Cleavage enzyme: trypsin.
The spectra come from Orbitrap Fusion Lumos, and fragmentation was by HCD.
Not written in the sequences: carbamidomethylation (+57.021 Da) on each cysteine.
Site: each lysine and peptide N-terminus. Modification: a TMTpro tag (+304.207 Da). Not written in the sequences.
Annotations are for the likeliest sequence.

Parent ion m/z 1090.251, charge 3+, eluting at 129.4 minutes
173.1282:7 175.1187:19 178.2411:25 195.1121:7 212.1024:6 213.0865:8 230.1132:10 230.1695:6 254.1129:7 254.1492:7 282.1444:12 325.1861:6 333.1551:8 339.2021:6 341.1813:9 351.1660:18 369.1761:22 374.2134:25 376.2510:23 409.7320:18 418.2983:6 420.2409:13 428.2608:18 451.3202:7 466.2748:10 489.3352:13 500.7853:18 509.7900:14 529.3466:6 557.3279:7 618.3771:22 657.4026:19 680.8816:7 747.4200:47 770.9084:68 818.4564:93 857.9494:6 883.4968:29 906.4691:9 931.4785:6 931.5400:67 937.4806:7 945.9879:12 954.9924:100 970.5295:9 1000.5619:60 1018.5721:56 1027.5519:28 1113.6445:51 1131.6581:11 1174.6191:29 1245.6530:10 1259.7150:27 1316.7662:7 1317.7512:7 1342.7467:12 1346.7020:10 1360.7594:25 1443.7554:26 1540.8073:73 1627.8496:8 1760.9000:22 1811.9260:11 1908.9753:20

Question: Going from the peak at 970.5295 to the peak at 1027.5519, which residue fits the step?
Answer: The gap comes to 57.0224. The residue that fits is glycine (G), residue mass 57.0215.

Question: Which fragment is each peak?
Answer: y(1) (175.12) | PP internal (195.11) | QT-H2O internal (212.10) | QT internal (230.11) | PPS internal (282.14) | PPSS internal (369.18) | b(1) (376.25) | b(2) (489.34) | y(5) (529.35) | b(3) (618.38) | y(7) (657.40) | b(4) (747.42) | y(16)++ (770.91) | b(5) (818.46) | y(9) (883.50) | y(19)++ (906.47) | b(6) (931.54) | y(20)-H2O++ (945.99) | y(20)++ (954.99) | y(10) (970.53) | b(7)-H2O (1000.56) | b(7) (1018.57) | y(11) (1027.55) | b(8)-H2O (1113.64) | b(8) (1131.66) | y(12) (1174.62) | y(13) (1245.65) | b(9) (1259.72) | b(10)-H2O (1342.75) | y(14) (1346.70) | b(10) (1360.76) | y(15) (1443.76) | y(16) (1540.81) | y(17) (1627.85) | y(19) (1811.93) | y(20) (1908.98)

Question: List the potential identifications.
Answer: ALEEALSIQTPPSSPPTAFGSPEGAGALLR
Confidence: confident, 99%

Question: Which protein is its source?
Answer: TNFAIP3-interacting protein 1 (TNIP1, Q15025), residues 422 to 451.

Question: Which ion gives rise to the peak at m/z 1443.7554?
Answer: That peak, m/z 1443.7554, is y(15): the last 15 residues (PTAFGSPEGAGALLR), charge 1+.

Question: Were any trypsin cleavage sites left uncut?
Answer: None.